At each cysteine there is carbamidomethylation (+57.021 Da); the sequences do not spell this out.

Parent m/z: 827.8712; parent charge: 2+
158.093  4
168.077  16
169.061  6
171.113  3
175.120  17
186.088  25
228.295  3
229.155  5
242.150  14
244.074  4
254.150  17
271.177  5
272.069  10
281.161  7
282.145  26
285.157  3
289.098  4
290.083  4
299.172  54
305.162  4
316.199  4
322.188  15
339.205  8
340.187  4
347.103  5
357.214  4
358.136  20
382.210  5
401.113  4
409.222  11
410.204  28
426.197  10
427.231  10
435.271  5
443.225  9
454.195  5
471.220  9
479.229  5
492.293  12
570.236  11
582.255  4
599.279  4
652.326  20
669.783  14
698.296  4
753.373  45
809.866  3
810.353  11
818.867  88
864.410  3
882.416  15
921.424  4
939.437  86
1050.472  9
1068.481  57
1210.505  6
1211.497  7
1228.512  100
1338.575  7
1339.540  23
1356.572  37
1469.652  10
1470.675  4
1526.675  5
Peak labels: 175.120: y_1 +R, 322.188: y_2 +F, 435.271: y_3 +L, 492.293: y_4 +G, 652.326: y_5 +C, 753.373: y_6 +T, 882.416: y_7 +E, 939.437: y_8 +G, 1068.481: y_9 +E, 1228.512: y_10 +C, 1356.572: y_11 +Q, 1469.652: y_12 +L, 1526.675: y_13 +G, 186.088: b_2 +QG, 299.172: b_3 +L, 427.231: b_4 +Q, 305.162: y_2-NH3, 864.410: y_7-H2O, 921.424: y_8-H2O, 1050.472: y_9-H2O, 1210.505: y_10-H2O, 1339.540: y_11-NH3, 669.783: y_11-H2O^2+, 168.077: b_2-H2O, 169.061: b_2-NH3, 281.161: b_3-H2O, 282.145: b_3-NH3, 409.222: b_4-H2O, 410.204: b_4-NH3, 570.236: b_5-NH3, 698.296: b_6-H2O, 158.093: a_2, 271.177: a_3, 818.867: p-H2O^2+, 171.113: int(GL), 242.150: int(LQ), 272.069: int(CE-H2O), 289.098: int(QC), 290.083: int(CE), 347.103: int(CEG)
Peptide: QGLQCEGETCGLFR [0.99]
PTMs: only the fixed ones
Molecular formula: C67H107N21O24S2
Monoisotopic mass: 1653.7239 Da
Precursor error: +2.4 ppm
Bonds covered: 13 of 13
Protein match: lysozyme (101738343, A0A8R1WJN3)
Protein positions: 45-58
Organism: Bombyx mori

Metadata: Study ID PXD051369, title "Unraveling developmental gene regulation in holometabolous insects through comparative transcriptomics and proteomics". Taxonomy: Bombyx mori. Experimental condition: material: whole animal; time: pupa, day 3 post-pupation; stage: pupa. Proteins were digested with trypsin. The spectra come from Orbitrap Exploris 480, and fragmentation was by HCD.